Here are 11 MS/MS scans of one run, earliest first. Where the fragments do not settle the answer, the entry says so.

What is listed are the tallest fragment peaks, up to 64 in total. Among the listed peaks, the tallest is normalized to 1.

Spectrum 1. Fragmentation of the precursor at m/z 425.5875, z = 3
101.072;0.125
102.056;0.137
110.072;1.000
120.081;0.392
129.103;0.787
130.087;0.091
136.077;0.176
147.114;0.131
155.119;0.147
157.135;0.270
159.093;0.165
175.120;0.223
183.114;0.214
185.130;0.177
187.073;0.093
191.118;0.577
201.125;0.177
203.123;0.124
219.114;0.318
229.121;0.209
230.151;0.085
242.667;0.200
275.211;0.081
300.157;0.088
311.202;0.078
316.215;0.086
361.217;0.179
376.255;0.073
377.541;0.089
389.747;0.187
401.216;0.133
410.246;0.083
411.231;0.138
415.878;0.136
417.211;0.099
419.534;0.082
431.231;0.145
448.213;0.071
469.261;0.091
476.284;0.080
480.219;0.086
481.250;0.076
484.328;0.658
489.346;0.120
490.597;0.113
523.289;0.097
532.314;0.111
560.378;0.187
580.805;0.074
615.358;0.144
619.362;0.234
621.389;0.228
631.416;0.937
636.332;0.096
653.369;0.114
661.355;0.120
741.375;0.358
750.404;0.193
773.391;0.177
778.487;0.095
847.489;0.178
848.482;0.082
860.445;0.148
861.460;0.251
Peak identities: -
Call: none found

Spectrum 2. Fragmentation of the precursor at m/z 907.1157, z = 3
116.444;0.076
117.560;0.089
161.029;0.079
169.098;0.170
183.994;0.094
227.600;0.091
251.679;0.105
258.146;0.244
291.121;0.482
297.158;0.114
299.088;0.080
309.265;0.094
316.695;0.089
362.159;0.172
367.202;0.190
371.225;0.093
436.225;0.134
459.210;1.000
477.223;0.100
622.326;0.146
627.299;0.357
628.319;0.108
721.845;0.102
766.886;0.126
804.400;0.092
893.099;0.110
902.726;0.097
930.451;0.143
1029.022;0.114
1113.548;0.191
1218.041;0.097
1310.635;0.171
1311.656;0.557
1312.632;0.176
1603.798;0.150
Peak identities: -
Call: unassigned

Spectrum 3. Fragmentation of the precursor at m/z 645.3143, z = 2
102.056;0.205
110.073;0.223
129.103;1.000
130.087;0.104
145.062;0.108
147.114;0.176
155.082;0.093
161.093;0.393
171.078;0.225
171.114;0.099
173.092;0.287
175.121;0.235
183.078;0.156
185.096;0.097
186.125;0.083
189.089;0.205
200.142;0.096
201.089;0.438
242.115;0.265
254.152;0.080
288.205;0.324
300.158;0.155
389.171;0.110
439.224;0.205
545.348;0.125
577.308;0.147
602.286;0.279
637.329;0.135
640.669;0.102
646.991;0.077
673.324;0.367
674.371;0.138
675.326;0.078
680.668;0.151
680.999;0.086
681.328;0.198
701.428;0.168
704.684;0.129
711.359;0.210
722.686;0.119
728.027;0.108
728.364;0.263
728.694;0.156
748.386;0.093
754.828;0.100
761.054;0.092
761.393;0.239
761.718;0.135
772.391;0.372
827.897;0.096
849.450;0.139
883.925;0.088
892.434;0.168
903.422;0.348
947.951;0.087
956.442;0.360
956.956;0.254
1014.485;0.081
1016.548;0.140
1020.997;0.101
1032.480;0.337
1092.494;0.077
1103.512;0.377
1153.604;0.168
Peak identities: -
Call: unidentified

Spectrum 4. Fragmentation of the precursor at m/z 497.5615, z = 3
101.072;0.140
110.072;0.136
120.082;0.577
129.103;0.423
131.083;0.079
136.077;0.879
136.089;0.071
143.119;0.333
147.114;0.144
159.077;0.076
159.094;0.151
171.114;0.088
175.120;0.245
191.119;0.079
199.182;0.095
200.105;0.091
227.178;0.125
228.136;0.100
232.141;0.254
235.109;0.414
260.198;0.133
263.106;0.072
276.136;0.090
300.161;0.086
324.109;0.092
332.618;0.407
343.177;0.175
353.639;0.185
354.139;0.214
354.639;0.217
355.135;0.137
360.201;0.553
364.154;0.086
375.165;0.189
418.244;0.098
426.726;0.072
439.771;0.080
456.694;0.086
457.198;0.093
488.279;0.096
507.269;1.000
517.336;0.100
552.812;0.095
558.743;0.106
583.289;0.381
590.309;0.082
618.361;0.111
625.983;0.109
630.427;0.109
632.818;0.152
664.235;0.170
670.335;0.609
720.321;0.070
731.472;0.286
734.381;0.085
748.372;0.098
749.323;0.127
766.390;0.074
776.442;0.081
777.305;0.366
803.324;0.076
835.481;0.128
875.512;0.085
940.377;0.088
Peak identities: -
Call: not identified

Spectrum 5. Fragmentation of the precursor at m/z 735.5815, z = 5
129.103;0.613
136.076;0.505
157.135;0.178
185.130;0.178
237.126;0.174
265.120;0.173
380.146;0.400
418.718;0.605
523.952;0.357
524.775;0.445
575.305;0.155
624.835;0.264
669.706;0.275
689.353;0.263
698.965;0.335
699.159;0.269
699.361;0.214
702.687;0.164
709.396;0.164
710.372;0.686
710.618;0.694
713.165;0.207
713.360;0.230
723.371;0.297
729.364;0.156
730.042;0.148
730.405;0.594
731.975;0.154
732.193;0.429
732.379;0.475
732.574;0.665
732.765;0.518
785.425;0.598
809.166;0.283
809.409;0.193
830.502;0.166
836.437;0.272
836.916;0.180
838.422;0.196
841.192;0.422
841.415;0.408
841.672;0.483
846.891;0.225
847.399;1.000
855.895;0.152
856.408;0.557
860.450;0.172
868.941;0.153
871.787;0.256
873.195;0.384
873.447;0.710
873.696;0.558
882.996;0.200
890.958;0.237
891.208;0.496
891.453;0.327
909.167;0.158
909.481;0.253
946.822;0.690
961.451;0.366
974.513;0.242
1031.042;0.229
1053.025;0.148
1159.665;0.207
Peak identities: -
Call: not identified

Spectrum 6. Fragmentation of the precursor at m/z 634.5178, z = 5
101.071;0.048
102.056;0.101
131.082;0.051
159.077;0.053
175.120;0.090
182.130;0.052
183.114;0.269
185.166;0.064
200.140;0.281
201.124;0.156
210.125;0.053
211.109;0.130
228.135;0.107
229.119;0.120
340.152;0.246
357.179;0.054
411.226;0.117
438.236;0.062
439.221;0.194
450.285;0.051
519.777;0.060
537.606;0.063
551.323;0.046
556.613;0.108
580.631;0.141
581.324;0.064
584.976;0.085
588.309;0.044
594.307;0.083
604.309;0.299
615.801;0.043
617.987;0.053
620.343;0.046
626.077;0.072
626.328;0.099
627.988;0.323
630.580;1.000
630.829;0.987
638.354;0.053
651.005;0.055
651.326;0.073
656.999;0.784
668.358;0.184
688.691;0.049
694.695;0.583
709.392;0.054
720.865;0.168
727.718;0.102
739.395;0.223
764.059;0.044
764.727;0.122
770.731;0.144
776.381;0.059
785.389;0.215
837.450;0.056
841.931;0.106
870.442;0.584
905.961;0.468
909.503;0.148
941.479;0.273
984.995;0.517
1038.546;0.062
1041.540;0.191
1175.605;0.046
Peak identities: -
Call: none found
Several fragments fit a peptide of similar m/z: QVEVLSAAGLEHQHEGLASMFKR (4+, m/z 635.08): y1 175.12, b2 228.14, b3 357.18, y3 450.29, y4 581.32, y5 668.36, y6 739.40, y8 909.50, y9 1038.55, y10 1175.61

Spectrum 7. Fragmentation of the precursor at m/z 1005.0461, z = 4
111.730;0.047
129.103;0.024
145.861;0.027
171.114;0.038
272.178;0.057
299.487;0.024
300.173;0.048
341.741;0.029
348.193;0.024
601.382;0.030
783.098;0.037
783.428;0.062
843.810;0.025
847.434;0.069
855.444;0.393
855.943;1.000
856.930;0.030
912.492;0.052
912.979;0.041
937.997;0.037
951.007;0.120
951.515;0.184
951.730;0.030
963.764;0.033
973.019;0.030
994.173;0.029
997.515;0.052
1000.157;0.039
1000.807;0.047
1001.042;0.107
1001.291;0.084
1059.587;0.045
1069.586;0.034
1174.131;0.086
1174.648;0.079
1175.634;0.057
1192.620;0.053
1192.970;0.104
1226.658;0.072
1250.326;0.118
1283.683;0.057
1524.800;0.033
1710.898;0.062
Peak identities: -
Call: not identified

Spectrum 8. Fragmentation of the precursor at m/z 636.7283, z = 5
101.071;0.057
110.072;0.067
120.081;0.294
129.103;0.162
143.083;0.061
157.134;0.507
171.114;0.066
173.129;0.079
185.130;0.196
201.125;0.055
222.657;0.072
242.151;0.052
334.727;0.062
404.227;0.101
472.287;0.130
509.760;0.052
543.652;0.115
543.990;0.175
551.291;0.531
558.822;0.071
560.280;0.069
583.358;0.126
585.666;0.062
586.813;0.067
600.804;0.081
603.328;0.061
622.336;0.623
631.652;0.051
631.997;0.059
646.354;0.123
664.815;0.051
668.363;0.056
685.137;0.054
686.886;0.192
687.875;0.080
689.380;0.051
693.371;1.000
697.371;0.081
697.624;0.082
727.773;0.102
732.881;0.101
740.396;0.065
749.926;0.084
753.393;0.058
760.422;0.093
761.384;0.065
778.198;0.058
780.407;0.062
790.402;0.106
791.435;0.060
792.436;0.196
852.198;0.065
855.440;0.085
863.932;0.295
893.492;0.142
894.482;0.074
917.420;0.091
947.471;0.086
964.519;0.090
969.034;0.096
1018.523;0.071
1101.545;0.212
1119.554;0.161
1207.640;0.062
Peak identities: -
Call: unidentified
Several fragments fit a peptide of similar m/z: ALFDEKGWATVAAFQTR (3+, m/z 637.67): b2 185.13, y3 404.23, y4 551.29, y6 693.37, b7 761.38, y7 792.44, y9 964.52, b10 1119.55

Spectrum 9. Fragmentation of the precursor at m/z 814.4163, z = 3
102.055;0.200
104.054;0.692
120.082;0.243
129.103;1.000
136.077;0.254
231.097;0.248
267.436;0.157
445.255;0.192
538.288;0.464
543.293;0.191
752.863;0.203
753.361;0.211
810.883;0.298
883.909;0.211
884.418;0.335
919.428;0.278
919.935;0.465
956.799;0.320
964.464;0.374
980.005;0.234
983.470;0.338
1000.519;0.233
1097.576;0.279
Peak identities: -
Call: not identified

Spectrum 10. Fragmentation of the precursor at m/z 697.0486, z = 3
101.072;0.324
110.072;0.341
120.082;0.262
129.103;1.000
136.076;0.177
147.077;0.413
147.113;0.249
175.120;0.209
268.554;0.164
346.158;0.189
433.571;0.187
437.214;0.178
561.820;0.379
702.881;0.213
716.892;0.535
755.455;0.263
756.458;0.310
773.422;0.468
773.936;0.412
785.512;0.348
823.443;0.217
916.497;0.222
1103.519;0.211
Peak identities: -
Call: unknown

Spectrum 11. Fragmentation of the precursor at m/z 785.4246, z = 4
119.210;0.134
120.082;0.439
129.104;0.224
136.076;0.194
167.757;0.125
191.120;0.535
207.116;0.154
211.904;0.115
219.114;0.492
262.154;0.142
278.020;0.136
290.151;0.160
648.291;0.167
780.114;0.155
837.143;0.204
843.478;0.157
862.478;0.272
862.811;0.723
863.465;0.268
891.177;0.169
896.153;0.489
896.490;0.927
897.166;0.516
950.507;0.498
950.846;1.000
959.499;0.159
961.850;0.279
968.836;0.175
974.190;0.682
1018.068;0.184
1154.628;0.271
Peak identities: -
Call: unassigned

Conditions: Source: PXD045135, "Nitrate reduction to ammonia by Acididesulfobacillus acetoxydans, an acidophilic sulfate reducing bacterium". The material is from Acididesulfobacillus acetoxydans. Cells sonicated, proteins reduced, alkylated, captured by protein aggregation capture, trypsin digested, C8 cleanup; nanoLC EASY-nLC1000 C18 50 min gradient, Orbitrap Exploris 480 DDA, MaxQuant LFQ. Sample details: strain: DSM 29876; material: cells; medium: anoxic basal medium with glycerol and yeast extract; time: mid-exponential phase; treatment: sulfate as electron acceptor (20 mM sulfate). The proteins underwent trypsin digestion. Run on Orbitrap Exploris 480, fragmented with HCD.